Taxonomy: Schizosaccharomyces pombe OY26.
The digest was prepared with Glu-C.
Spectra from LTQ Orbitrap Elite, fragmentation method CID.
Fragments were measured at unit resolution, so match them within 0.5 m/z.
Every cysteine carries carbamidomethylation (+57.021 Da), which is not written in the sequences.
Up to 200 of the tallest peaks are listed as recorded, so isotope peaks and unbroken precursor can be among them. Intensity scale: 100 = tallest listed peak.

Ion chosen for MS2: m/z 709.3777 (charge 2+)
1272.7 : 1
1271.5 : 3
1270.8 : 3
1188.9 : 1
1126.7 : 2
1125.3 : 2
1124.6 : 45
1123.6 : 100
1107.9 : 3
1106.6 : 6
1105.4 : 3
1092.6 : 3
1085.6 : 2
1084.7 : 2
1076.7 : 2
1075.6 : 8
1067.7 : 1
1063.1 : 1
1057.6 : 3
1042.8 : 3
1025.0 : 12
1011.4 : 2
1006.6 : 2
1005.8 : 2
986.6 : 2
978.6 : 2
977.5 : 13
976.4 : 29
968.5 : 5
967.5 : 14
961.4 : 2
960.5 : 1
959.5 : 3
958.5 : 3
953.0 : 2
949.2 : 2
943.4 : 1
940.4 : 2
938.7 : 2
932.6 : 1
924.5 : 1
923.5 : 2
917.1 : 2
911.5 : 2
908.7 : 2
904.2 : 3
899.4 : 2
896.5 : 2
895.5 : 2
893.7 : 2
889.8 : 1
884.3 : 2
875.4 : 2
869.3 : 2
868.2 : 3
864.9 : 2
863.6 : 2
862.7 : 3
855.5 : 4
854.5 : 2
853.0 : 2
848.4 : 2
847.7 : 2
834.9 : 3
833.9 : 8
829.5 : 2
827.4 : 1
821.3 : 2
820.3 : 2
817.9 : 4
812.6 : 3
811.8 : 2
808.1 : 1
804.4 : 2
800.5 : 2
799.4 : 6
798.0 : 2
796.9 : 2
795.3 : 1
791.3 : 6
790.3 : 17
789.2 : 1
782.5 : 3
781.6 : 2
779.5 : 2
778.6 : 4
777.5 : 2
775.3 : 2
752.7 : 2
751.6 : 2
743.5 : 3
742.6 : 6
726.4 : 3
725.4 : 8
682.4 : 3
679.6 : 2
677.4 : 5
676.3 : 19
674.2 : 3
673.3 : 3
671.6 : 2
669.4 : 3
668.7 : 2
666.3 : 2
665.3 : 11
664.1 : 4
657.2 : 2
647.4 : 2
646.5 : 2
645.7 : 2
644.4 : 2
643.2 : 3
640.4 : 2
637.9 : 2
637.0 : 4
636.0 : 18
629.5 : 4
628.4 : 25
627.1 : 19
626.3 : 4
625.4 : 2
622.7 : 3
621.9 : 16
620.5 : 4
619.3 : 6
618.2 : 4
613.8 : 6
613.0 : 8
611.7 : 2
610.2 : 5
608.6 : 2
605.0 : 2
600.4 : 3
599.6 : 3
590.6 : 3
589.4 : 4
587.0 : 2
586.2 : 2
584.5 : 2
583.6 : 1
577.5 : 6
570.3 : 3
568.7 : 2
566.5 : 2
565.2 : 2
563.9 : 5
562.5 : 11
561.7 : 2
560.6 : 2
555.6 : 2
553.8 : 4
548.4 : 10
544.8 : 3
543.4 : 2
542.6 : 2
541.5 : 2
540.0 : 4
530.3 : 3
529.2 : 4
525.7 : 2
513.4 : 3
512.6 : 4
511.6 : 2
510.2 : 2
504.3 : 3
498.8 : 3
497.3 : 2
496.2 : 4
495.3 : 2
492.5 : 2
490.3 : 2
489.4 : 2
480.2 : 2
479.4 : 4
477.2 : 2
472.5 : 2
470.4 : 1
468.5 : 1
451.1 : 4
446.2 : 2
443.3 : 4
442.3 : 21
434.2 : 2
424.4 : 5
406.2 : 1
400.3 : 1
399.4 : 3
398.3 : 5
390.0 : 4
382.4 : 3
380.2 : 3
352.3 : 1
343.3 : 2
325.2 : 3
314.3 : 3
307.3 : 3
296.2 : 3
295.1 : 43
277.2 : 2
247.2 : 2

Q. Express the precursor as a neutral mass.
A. With 1.00728 as the proton mass, (m/z − 1.00728) × 2 = 1416.741 Da.

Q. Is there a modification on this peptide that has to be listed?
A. Negative.

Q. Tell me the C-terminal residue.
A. E (glutamate).

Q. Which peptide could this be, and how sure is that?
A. KTIVWNGPAGVFE
P(correct): 99%

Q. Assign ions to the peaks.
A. 295.1 [y2], 325.2 [b3-H2O], 343.3 [b3], 442.3 [b4], 443.3 [b4 isotope], 451.1 [y4], 562.5 [b11++], 600.4 [a5], 619.3 [y6], 628.4 [b5], 629.5 [b5 isotope], 636.0 [b12++], 676.3 [y7], 677.4 [y7 isotope], 725.4 [b6-NH3], 726.4 [b6-NH3 isotope], 790.3 [y8], 791.3 [y8 isotope], 799.4 [b7], 800.5 [b7 isotope], 896.5 [b8], 967.5 [b9], 968.5 [b9 isotope], 976.4 [y9], 977.5 [y9 isotope], 1075.6 [y10], 1076.7 [y10 isotope], 1106.6 [b11-NH3], 1123.6 [b11], 1124.6 [b11 isotope]

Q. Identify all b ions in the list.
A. b3, b4, b5, b7, b8, b9, b11 and b12.

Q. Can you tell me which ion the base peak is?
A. The signal at m/z 1123.6 is annotated b11: the first 11 residues (KTIVWNGPAGV), charge 1+.

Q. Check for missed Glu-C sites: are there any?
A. Zero.

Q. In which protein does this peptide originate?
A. Phosphoglycerate kinase (pgk1, O60101), residues 329 to 341.